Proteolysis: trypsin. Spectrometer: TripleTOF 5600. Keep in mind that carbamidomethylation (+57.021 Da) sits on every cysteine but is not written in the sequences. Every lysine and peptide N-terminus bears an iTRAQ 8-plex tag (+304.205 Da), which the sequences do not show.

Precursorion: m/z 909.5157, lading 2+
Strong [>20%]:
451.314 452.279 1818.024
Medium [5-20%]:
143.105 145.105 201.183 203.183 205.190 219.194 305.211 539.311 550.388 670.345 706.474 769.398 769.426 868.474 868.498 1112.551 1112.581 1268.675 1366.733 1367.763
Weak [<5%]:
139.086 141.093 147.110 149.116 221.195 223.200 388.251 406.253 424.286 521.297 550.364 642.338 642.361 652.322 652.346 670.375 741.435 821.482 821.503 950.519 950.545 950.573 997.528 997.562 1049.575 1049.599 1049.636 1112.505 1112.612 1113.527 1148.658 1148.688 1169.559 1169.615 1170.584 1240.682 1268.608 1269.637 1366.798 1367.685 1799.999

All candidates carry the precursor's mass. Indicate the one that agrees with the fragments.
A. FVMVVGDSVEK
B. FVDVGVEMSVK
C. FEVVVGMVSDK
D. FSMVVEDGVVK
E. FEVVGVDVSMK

The answer is D.

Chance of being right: 99%
Fragment assignments: y1+ 451.314 | y2+ 550.388 | y4+ 706.474 | y5+ 821.503 | y6+ 950.545 | y7+ 1049.599 | y8+ 1148.688 | y10+ 1366.733 | b1+ 452.279 | b2+ 539.311 | b3+ 670.345 | b4+ 769.426 | b5+ 868.498 | b6+ 997.528 | b7+ 1112.551 | b8+ 1169.559 | b9+ 1268.675 | b2-H2O+ 521.297 | b3-H2O+ 652.346 | a1+ 424.286 | a3+ 642.361 | parent+ 1818.024 | intact tag 305.211